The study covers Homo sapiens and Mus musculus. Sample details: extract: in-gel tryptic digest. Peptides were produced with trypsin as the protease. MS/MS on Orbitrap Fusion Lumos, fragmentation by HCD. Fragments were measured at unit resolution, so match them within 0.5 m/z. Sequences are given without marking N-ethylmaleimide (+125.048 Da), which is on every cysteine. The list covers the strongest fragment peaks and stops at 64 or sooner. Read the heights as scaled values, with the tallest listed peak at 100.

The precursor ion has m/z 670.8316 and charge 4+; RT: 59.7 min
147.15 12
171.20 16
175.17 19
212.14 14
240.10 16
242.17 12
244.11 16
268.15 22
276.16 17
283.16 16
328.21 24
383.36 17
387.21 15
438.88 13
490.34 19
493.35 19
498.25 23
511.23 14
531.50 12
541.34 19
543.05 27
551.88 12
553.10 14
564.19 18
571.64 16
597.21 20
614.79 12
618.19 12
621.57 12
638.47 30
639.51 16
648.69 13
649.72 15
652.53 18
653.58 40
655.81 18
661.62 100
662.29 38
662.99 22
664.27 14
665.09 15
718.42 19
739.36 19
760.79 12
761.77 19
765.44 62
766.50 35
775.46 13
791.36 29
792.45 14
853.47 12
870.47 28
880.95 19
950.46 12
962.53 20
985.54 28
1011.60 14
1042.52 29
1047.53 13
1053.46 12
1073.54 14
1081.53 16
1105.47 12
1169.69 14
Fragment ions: y1+ at 175.17, y3+ at 498.25, y4+ at 597.21, y6+ at 765.44, y6++ at 383.36, y8+ at 950.46, y9+ at 1047.53, y12++ at 653.58, y14++ at 760.79, b2+ at 276.16, b4+ at 490.34, b7+ at 791.36, b20++ at 1042.52, y6+ isotope at 766.50, b7+ isotope at 792.45
Possible peptides:
- M[Oxidation]KDVPGFLQQSQNSGPGQPAVWHR (firm)
Mods: oxidation on M1 | Formula: C117H178N36O35S | Error: -0.1 ppm | Explained intensity: 28% | Bonds covered: 11 of 23 | Source protein: 26S proteasome non-ATPase regulatory subunit 13 (PSMD13, Q9UNM6) | Position in protein: 1-24